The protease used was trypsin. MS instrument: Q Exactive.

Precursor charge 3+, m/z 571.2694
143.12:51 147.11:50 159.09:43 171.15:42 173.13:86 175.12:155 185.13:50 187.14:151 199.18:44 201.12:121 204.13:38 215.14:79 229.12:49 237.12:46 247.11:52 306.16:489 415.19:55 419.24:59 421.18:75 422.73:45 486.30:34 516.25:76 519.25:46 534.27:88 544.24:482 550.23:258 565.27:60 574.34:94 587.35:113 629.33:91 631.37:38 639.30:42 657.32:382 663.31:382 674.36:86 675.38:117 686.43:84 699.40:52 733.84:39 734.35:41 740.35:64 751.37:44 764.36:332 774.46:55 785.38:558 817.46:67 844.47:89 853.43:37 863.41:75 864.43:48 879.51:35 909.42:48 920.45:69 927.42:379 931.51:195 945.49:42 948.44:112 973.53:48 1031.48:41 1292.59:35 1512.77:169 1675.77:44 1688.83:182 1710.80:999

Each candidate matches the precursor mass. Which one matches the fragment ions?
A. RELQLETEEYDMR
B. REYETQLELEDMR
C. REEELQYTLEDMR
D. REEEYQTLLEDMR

C
Matched b and y ions by option: 3 for A, 6 for B, 12 for C and 7 for D.

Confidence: 0.99
Identified fragments: 175.12 y1, 306.16 y2, 421.18 y3, 550.23 y4, 663.31 y5, 764.36 y6, 927.42 y7, 415.19 b3, 544.24 b4, 657.32 b5, 785.38 b6, 948.44 b7, 1031.48 b8-H2O, 516.25 b8-H2O 2+, 629.33 a5, 565.27 precursor-H2O 3+, 187.14 internal-TL-CO, 215.14 internal-TL